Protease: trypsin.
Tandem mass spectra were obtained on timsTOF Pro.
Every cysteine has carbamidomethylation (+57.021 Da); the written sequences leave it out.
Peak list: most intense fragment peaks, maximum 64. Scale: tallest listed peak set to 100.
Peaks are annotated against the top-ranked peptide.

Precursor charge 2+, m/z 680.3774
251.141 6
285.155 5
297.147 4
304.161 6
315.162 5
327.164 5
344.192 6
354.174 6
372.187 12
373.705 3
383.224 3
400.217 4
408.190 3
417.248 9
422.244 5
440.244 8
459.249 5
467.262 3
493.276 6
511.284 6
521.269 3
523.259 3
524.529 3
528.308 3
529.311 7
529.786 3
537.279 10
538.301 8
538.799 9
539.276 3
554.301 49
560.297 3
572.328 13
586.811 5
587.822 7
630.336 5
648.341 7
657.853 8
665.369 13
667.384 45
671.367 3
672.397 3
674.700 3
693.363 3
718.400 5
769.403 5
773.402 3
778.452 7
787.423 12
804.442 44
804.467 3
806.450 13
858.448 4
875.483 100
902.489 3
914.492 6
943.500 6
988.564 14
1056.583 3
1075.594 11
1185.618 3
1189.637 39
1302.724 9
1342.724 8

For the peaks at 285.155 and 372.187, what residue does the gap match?
They sit 87.032 apart, and that matches serine (S) (residue mass 87.032).

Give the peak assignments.
285.155	b3
304.161	y2
315.162	internal LNS
344.192	a4
354.174	b4-18
372.187	b4
400.217	y3-17
417.248	y3
467.262	b5-18
493.276	internal LHLE
529.786	y9-17^2+
537.279	y4-17
538.301	y9^2+
538.799	y9^2+ isotope
539.276	b6-17
554.301	y4
586.811	y10-17^2+
665.369	a7
667.384	y5
671.367	precursor-18^2+
693.363	b7
778.452	a8
787.423	y6-17
804.442	y6
806.450	b8
858.448	y7-17
875.483	y7
943.500	b9
988.564	y8
1056.583	b10
1075.594	y9
1185.618	b11
1189.637	y10
1302.724	y11

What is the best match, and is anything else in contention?
GLNSLAHLHLER, firm, 99%

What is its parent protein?
Insulin-like growth factor-binding protein complex acid labile subunit (igfals, A0A6P6NPM5, Carassius auratus), residues 131 to 142 (not unique: other genes encoding it, 9).

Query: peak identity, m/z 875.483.
m/z 875.483 is due to y7, that is, the last 7 residues (AHLHLER), charge 1+.